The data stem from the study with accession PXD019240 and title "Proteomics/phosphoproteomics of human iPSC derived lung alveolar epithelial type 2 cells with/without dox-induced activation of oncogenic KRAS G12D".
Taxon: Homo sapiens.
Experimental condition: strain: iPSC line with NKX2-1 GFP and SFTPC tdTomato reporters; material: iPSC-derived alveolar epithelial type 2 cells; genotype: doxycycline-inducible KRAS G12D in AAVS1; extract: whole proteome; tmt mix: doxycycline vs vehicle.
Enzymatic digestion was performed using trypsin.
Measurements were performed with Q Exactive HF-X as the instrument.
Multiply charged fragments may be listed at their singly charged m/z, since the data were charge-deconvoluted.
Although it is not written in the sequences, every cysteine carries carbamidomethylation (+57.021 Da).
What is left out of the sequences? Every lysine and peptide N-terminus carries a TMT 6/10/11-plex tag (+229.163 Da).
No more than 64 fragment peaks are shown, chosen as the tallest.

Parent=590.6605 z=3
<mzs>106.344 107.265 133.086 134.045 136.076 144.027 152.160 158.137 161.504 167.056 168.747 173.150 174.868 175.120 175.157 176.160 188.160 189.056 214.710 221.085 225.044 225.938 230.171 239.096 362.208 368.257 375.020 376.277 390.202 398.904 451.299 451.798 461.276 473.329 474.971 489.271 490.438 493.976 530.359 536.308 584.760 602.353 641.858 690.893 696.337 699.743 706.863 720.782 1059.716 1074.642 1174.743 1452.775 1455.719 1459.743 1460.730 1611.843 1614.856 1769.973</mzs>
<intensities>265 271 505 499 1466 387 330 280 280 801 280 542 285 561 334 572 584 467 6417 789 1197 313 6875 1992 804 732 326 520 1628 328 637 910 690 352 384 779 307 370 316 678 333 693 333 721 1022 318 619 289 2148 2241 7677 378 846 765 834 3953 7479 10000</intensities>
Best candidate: CVLKDCCK
Assignment confidence: 90%
Chemical formula: C66[13C]12H135N16[15N]3O20S3; Calculated monoisotopic mass: 1768.9607 Da; Share of listed intensity explained: 35%; Source protein: Dynactin subunit 5 (DCTN5, Q9BTE1); Species: Homo sapiens; Neutral mass: 1768.960 Da
Ion assignments:
y1: 376.277
y2: 536.308
y3: 696.337
y7++: 690.893
b1: 390.202
b2: 489.271
b3: 602.353
b5: 1074.642
a1: 362.208
a2: 461.276
precursor: 1769.973
cleaved tag: 230.171